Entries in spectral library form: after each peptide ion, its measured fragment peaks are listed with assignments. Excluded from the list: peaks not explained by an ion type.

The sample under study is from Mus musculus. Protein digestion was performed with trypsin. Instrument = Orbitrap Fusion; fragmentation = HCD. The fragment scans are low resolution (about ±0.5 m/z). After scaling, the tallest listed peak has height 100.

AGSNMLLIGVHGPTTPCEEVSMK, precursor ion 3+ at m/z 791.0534
129.13 [15.6] (b2)
147.06 [7.2] (y1)
278.15 [8.1] (y2)
312.11 [7.4] (b4-H2O)
365.18 [12.3] (y3)
444.23 [11.9] (b5-NH3)
461.36 [19.4] (b5)
462.32 [6.6] (b5 iso1)
464.28 [8.7] (y4)
556.27 [6.7] (b6-H2O)
557.31 [11.1] (b6-NH3)
574.36 [7.9] (b6)
670.36 [6.5] (b7-NH3)
708.48 [53.2] (y13++)
767.53 [31.4] (y22+++)
786.61 [52.8] (y15++)
808.35 [5.8] (y7-NH3)
843.15 [67.4] (y16++)
899.72 [100.0] (y17++)
922.42 [21.7] (y8)
923.42 [9.7] (y8 iso1)
956.23 [94.0] (y18++)
1021.85 [31.4] (y19++)
1078.85 [11.5] (y20++)
1122.36 [8.4] (y21++)
1150.81 [20.2] (y22++)
1221.60 [18.5] (y11)
1222.59 [11.3] (y11 iso1)
1278.61 [27.8] (y12)
1279.53 [15.4] (y12 iso1)
Confidence in the match: 0.99

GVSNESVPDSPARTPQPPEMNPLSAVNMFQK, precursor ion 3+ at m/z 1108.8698
157.08 [2.5] (b2)
226.17 [3.2] (b3-H2O)
244.17 [4.6] (b3)
422.31 [5.2] (y3)
470.19 [2.9] (b5-NH3)
487.21 [4.5] (b5)
553.27 [3.7] (y4)
556.26 [4.4] (b6-H2O)
574.27 [4.5] (b6)
655.34 [10.1] (b7-H2O)
667.41 [4.6] (y5)
673.32 [5.9] (b7)
766.40 [3.5] (y6)
837.50 [3.6] (y7)
852.14 [37.4] (y15++)
924.52 [7.3] (y8)
1037.53 [3.1] (y9)
1051.52 [3.8] (b11-H2O)
1093.18 [6.6] (y19++)
1134.62 [9.7] (y10)
1135.61 [5.0] (y10 iso1)
1177.19 [10.1] (y21++)
1220.86 [21.1] (y22++)
1248.67 [3.6] (y11)
1326.94 [100.0] (y24++)
1376.43 [5.5] (y25++)
1419.90 [5.1] (y26++)
Confidence in the match: 0.99

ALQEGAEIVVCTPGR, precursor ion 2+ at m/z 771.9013
157.11 [35.3] (a2 or y1-H2O)
185.10 [39.8] (b2)
312.21 [12.3] (y3-NH3)
313.22 [35.2] (b3)
329.17 [39.3] (y3)
430.28 [19.5] (y4)
442.20 [18.2] (b4)
499.21 [15.7] (b5)
515.28 [12.8] (y5-H2O)
533.28 [48.6] (y5)
534.41 [11.1] (y5 iso1)
570.32 [12.9] (b6)
632.35 [81.2] (y6)
633.36 [16.4] (y6 iso1)
699.34 [20.5] (b7)
731.38 [100.0] (y7)
732.39 [37.5] (y7 iso1)
812.48 [13.0] (b8)
844.52 [74.5] (y8)
845.52 [27.5] (y8 iso1)
973.58 [74.9] (y9)
974.57 [35.1] (y9 iso1)
1044.62 [32.5] (y10)
1045.58 [13.3] (y10 iso1)
1101.59 [98.2] (y11)
1102.59 [54.3] (y11 iso1)
1230.66 [82.0] (y12)
1231.61 [43.7] (y12 iso1)
1358.74 [14.1] (y13)
1359.76 [9.9] (y13 iso1)
Confidence in the match: 0.99

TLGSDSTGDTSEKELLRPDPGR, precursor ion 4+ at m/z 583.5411
175.10 [6.4] (y1)
187.18 [100.0] (a2)
215.15 [19.8] (b2)
272.15 [3.4] (b3)
329.19 [50.7] (y3)
591.06 [9.0] (y10++ or y16+++)
620.21 [14.3] (y17+++)
658.64 [15.9] (y18+++)
687.60 [9.5] (y19+++)
699.09 [4.6] (y12++)
706.60 [48.6] (y20+++)
749.28 [5.5] (y13++)
835.65 [25.5] (y15++)
886.20 [18.6] (y16++)
929.72 [8.0] (y17++)
986.96 [2.6] (y18++)
Confidence in the match: 0.99

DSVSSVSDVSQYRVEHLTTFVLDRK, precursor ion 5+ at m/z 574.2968
147.11 [16.4] (y1)
175.12 [47.0] (a2)
185.05 [18.9] (b2-H2O)
203.05 [23.0] (b2)
284.14 [23.3] (b3-H2O)
302.15 [10.5] (b3)
303.23 [13.3] (y2)
389.14 [8.1] (b4)
418.32 [6.6] (y3)
490.47 [6.8] (y8++)
531.38 [15.3] (y4)
557.37 [15.8] (b6-H2O)
630.52 [17.3] (y5 or b17+++)
665.01 [32.4] (y16+++)
698.02 [40.7] (y17+++ or b19+++)
729.43 [44.9] (y12++)
736.49 [34.0] (y18+++)
765.41 [100.0] (y19+++)
878.60 [14.4] (y7)
979.59 [27.7] (y8)
980.57 [15.5] (y8 iso1)
996.77 [21.3] (y16++)
1092.62 [5.3] (y9)
1103.93 [3.8] (y18++)
1147.35 [10.5] (y19++)
Confidence in the match: 0.99

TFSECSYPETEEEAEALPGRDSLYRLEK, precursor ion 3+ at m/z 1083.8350
221.16 [19.0] (a2)
249.09 [7.9] (b2)
318.17 [2.0] (b3-H2O)
336.13 [2.6] (b3)
447.14 [2.2] (b4-H2O)
465.26 [2.2] (b4)
568.23 [1.8] (b5)
637.26 [2.2] (b6-H2O)
655.30 [1.9] (b6)
667.41 [3.9] (y11++)
759.63 [3.6] (y13++)
800.31 [3.2] (b7-H2O)
908.55 [3.8] (y7)
988.78 [3.2] (y17++)
1103.83 [6.7] (y19++)
1216.87 [100.0] (y21++)
1298.45 [12.9] (y22++)
1341.87 [17.0] (y23++)
1393.41 [11.6] (y24++)
1457.96 [2.2] (y25++)
1501.42 [4.0] (y26++)
Confidence in the match: 0.99